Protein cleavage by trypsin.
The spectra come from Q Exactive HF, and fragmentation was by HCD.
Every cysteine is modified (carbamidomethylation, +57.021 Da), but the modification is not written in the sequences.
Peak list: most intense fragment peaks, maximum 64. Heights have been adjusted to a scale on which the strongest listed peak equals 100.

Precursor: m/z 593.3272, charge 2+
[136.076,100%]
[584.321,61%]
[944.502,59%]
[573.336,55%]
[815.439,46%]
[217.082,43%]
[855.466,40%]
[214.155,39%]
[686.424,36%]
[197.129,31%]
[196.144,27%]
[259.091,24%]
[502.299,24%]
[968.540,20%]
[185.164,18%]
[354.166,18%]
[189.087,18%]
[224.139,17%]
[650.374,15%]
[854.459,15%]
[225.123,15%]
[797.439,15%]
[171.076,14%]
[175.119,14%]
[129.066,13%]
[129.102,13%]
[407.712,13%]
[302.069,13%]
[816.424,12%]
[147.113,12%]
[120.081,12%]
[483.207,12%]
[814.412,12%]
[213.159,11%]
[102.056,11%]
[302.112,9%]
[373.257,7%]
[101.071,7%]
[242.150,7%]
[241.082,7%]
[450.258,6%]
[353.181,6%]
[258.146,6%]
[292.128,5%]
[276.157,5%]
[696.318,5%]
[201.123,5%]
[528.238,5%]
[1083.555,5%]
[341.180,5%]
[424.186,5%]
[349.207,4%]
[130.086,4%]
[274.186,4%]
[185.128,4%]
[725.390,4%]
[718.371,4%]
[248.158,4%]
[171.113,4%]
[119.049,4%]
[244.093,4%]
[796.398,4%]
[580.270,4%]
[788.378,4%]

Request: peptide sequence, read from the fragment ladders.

At charge 2+, a precursor m/z of 593.3272 gives a neutral mass of 1184.640 Da.

From the C-terminus, the y series, with water plus one proton (19.018) as its origin:
y1 175.119: +156.101 = R
y2 274.186: +99.067 = V
y3 373.257: +99.071 = V
y4 502.299: +129.042 = E
y5 573.336: +71.037 = A
y6 686.424: +113.088 = L/I
y8 944.502: +258.078 = tentatively E + E
Interval from the last y ion to the full peptide (MH+): 241.15 = a gap consistent with L/I + Q

Combined: <241.15><258.078>LAEVVR. These steps give only the mass of each gap. Mass does not tell L from I, so L stands for either.

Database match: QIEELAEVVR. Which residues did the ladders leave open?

241.15: QI, 241.143 by calculation
258.078: EE, 258.085 by calculation
Calculated mass 1184.640 Da; observed 1184.640 Da.

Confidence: confident, 99%
Fragment annotation:
mz,ion
584.321,precursor-18^2+
944.502,y8
573.336,y5
214.155,a2
686.424,y6
502.299,y4
354.166,b3-17
224.139,b2-18
225.123,b2-17
175.119,y1
483.207,b4-17
102.056,immonium E
373.257,y3
101.071,a1
242.150,b2
353.181,b3-18
274.186,y2